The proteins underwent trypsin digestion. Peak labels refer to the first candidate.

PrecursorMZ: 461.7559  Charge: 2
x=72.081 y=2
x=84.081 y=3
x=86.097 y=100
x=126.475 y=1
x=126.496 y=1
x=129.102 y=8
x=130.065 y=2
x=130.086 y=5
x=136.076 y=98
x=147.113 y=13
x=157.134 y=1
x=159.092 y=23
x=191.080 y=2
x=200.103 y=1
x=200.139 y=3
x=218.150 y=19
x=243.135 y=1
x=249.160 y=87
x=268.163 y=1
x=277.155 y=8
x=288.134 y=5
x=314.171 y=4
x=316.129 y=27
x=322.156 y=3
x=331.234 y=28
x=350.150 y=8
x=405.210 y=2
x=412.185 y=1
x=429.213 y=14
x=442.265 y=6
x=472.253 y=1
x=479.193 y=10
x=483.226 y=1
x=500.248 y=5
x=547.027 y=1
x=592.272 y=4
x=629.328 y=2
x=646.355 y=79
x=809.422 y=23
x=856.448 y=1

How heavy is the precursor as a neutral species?
921.497 Da, where the mass equals 2 times (m/z − 1.00728).

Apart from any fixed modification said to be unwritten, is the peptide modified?
Nope.

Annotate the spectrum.
86.097 (imm(L/I)); 136.076 (imm(Y)); 249.160 (a2); 646.355 (y5); 331.234 (y3); 316.129 (WE internal); 809.422 (y6); 159.092 (imm(W)); 218.150 (y2); 429.213 (WEL internal); 147.113 (y1); 479.193 (YWE internal); 277.155 (b2); 129.102 (y1-H2O); 350.150 (YW internal); 442.265 (y4-H2O); 500.248 (WELA internal); 130.086 (y1-NH3); 288.134 (WE-CO internal); 592.272 (b4); 314.171 (ELA internal); 84.081 (imm(K-NH3)); 200.139 (y2-H2O); 322.156 (YW-CO internal); 629.328 (y5-NH3); 405.210 (y6²⁺); 243.135 (EL internal)

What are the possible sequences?
LYWELAK (0.99)